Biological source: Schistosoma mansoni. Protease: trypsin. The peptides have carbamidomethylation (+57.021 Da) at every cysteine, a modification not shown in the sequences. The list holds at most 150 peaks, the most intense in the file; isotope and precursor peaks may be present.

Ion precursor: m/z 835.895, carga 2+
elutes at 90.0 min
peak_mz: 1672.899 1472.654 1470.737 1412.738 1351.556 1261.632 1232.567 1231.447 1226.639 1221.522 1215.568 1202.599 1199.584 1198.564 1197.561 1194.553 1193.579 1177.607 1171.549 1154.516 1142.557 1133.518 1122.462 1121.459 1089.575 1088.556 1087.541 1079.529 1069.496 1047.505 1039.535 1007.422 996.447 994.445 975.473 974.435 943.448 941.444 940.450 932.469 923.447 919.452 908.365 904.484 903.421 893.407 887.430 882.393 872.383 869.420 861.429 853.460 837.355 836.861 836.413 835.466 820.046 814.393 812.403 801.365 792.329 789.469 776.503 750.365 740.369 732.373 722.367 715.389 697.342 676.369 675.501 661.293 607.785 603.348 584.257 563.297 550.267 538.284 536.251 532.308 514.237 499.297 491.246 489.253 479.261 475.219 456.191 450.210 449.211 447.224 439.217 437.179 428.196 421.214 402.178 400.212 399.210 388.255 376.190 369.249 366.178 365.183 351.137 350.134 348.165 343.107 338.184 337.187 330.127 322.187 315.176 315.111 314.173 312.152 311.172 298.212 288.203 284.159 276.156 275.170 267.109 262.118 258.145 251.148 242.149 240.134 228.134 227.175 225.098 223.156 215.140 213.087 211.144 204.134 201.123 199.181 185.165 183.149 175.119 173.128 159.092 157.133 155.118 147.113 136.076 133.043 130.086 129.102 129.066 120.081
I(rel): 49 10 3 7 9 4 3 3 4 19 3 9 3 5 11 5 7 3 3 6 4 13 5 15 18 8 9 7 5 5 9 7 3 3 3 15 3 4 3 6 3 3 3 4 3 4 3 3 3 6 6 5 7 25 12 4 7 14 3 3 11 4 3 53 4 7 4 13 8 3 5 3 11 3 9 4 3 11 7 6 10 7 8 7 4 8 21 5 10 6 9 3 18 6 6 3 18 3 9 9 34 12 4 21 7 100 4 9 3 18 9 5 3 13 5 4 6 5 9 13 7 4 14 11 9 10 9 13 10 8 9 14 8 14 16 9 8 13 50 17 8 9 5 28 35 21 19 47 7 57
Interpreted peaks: [(147.113, "y(1) +K"), (276.156, "y(2) +E"), (439.217, "y(3) +Y"), (538.284, "y(4) +V"), (750.365, "y(6) +PD"), (887.430, "y(7) +H"), (1087.541, "y(9) +IS"), (343.107, "b(3) +[Gln->pyro-Glu]-QAC"), (456.191, "b(4) +I"), (584.257, "b(5) +Q"), (697.342, "b(6) +I"), (1133.518, "b(10)"), (1232.567, "b(11) +V"), (129.102, "y(1)-H2O"), (130.086, "y(1)-NH3"), (258.145, "y(2)-H2O"), (421.214, "y(3)-H2O"), (869.420, "y(7)-H2O"), (903.421, "b(8)-H2O"), (607.785, "b(11)-H2O^2"), (315.111, "a(3)"), (428.196, "a(4)"), (338.184, "internal ISH"), (402.178, "internal CIQ"), (437.179, "internal SHPD"), (449.211, "internal HPDV"), (475.219, "internal PDVY"), (133.043, "imm(C(cam))"), (136.076, "imm(Y)"), (450.210, "internal HPDV+i")]
Best candidate: [Gln->pyro-Glu]-QACIQISHPDVYEK
Assignment confidence: 99%
Modified residues: cyclisation to pyroglutamate on the N-terminus
Chemical formula: C73H111N19O24S
Calculated monoisotopic mass: 1669.7770 Da
Explained intensity: 32%
Bond coverage: 10 of 13
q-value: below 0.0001
Residues the ladder does not order: Q1-C3, P9-D10
Probably co-isolated: VEHLNFAEEAGSLAGK, charge 2, m/z 836.42; its peaks: y(2) 204.134, y(3) 275.170, b(3) 366.178, y(4) 388.255, b(4) 479.261, y(6) 532.308, y(7) 603.348, b(6) 740.369, y(9) 861.429, y(10) 932.469, b(8) 940.450, b(9) 1069.496, y(11) 1079.529, y(12) 1193.579